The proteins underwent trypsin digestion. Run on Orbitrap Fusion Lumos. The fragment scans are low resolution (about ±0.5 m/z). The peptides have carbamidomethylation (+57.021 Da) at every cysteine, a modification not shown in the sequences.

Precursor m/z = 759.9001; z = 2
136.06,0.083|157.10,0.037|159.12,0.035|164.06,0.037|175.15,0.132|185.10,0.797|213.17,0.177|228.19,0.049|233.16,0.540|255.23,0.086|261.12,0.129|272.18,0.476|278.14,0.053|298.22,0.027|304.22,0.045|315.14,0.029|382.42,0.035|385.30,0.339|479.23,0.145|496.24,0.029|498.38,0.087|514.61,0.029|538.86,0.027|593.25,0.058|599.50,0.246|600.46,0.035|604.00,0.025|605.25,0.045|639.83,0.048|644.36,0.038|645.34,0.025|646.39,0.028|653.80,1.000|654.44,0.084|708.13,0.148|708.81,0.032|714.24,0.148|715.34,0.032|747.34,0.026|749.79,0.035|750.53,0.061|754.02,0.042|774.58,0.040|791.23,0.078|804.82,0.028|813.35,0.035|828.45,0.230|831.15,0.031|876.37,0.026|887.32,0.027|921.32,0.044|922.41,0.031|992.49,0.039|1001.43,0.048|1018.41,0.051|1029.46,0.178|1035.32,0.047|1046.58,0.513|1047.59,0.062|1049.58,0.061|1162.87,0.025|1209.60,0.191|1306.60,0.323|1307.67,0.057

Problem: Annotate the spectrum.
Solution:
653.80 → y10 2+
185.10 → a2
1046.58 → y8
272.18 → y2
385.30 → y3
1306.60 → y10
599.50 → y5
828.45 → y7
1209.60 → y9
1029.46 → y8-NH3
213.17 → b2
714.24 → y6
175.15 → y1
498.38 → y4
255.23 → y2-NH3
136.06 → imm Y
1047.59 → y8 isotope
1307.67 → y10 isotope
157.10 → y1-H2O
600.46 → y5 isotope
715.34 → y6 isotope

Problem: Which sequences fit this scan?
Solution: VIPYW[+31.9898]NDTILPR
Certainty: good, 90%

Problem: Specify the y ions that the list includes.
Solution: y1, y2, y3, y4, y5, y6, y7, y8, y9 and y10.